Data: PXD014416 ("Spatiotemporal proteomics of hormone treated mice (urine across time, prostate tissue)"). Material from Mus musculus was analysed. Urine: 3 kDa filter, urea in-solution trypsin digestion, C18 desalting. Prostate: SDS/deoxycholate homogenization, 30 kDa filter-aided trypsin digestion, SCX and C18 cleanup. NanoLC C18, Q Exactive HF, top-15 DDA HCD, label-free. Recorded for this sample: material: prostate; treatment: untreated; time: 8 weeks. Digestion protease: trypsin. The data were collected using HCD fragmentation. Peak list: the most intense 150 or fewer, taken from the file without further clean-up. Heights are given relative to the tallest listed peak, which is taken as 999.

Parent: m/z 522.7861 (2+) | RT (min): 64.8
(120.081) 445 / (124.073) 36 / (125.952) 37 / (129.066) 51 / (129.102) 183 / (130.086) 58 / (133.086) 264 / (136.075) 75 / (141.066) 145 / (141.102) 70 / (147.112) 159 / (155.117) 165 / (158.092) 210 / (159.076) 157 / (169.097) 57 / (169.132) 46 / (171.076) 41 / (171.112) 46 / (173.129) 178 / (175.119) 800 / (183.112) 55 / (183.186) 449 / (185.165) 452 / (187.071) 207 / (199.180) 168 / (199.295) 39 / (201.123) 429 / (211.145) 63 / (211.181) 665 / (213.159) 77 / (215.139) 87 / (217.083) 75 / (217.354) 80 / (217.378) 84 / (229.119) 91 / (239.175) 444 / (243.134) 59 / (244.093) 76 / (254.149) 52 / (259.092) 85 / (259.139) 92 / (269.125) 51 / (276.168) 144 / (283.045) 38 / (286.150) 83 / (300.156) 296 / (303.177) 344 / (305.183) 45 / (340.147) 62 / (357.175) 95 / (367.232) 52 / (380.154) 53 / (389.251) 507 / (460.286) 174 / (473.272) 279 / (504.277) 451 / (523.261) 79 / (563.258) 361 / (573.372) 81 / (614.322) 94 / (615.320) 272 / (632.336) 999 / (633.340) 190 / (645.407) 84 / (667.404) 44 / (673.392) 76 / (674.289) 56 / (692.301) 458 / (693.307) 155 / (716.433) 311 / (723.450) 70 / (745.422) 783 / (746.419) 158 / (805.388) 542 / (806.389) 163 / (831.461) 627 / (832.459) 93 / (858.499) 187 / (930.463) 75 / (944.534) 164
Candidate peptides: {"ADLLQDITR": "confident"}
Formula: C44H77N13O16 | Calculated monoisotopic mass: 1043.5611 Da | Mass error: -3.3 ppm | Bonds covered: 7 of 8 | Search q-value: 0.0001 | Protein: Vimentin-type intermediate filament-associated coiled-coil protein (Vmac, Q8BP01) | Species: Mus musculus | Precursor neutral mass: 1043.558 Da | Residues the ladder does not order: A1-D2
Peak identities: [(175.119, "y1"), (276.168, "y2"), (389.251, "y3"), (504.277, "y4"), (632.336, "y5"), (745.422, "y6"), (858.499, "y7"), (187.071, "b2"), (300.156, "b3"), (158.092, "y1-NH3"), (259.139, "y2-NH3"), (614.322, "y5-H2O"), (159.076, "a2"), (357.175, "int LQD"), (633.340, "y5 iso1"), (746.419, "y6 iso1")]